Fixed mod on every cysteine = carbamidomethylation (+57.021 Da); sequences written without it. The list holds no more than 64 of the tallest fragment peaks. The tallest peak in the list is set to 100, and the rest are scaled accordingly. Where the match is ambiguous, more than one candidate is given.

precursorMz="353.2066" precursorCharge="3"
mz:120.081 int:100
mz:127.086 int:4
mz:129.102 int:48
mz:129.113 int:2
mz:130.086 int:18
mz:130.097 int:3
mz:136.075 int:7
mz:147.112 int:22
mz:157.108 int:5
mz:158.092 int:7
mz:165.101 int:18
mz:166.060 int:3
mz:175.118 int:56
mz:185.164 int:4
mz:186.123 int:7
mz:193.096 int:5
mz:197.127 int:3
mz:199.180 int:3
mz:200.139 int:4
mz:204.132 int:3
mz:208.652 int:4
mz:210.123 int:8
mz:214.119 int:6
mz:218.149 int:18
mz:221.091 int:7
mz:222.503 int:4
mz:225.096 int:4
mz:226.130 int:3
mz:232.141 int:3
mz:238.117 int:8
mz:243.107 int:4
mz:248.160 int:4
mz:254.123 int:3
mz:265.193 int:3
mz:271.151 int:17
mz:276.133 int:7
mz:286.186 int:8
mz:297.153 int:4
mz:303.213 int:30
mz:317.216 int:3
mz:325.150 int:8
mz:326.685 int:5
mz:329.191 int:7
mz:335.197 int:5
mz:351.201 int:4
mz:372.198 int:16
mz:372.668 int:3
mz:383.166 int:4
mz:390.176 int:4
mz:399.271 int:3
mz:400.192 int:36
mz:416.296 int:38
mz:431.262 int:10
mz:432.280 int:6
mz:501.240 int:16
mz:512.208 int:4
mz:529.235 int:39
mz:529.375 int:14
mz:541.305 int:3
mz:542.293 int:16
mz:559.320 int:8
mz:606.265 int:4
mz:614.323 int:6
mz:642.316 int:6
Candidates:
#1 RNEELLKR: 99%
Modified residues: none
Theoretical neutral mass: 1056.6040 Da
Error: -5.7 ppm
Explained intensity: 44%
Cleavages seen: 6 of 7
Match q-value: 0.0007
Measured neutral mass: 1056.598 Da
Peak identities:
mz:120.081 int:100 "unassigned"
mz:127.086 int:4 "unassigned"
mz:129.102 int:48 "unassigned"
mz:129.113 int:2 "a1"
mz:130.086 int:18 "unassigned"
mz:130.097 int:3 "unassigned"
mz:136.075 int:7 "unassigned"
mz:147.112 int:22 "unassigned"
mz:157.108 int:5 "y1-H2O"
mz:158.092 int:7 "y1-NH3"
mz:165.101 int:18 "unassigned"
mz:166.060 int:3 "unassigned"
mz:175.118 int:56 "y1"
mz:185.164 int:4 "unassigned"
mz:186.123 int:7 "unassigned"
mz:193.096 int:5 "unassigned"
mz:197.127 int:3 "unassigned"
mz:199.180 int:3 "unassigned"
mz:200.139 int:4 "y3-NH3²⁺"
mz:204.132 int:3 "unassigned"
mz:208.652 int:4 "y3²⁺"
mz:210.123 int:8 "unassigned"
mz:214.119 int:6 "unassigned"
mz:218.149 int:18 "unassigned"
mz:221.091 int:7 "unassigned"
mz:222.503 int:4 "unassigned"
mz:225.096 int:4 "unassigned"
mz:226.130 int:3 "unassigned"
mz:232.141 int:3 "unassigned"
mz:238.117 int:8 "unassigned"
mz:243.107 int:4 "unassigned"
mz:248.160 int:4 "unassigned"
mz:254.123 int:3 "b2-NH3"
mz:265.193 int:3 "y4²⁺"
mz:271.151 int:17 "b2"
mz:276.133 int:7 "unassigned"
mz:286.186 int:8 "y2-NH3"
mz:297.153 int:4 "unassigned"
mz:303.213 int:30 "y2"
mz:317.216 int:3 "unassigned"
mz:325.150 int:8 "unassigned"
mz:326.685 int:5 "unassigned"
mz:329.191 int:7 "unassigned"
mz:335.197 int:5 "unassigned"
mz:351.201 int:4 "unassigned"
mz:372.198 int:16 "a3"
mz:372.668 int:3 "unassigned"
mz:383.166 int:4 "b3-NH3"
mz:390.176 int:4 "unassigned"
mz:399.271 int:3 "y3-NH3"
mz:400.192 int:36 "b3"
mz:416.296 int:38 "y3"
mz:431.262 int:10 "unassigned"
mz:432.280 int:6 "unassigned"
mz:501.240 int:16 "a4"
mz:512.208 int:4 "b4-NH3"
mz:529.235 int:39 "b4"
mz:529.375 int:14 "y4"
mz:541.305 int:3 "unassigned"
mz:542.293 int:16 "unassigned"
mz:559.320 int:8 "unassigned"
mz:606.265 int:4 "unassigned"
mz:614.323 int:6 "a5"
mz:642.316 int:6 "b5"

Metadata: Taxon: Mus musculus. Recorded for this sample: material: male germ cells; fraction: fraction 2. Protein digestion was performed with trypsin. Instrument: Q Exactive HF, HCD.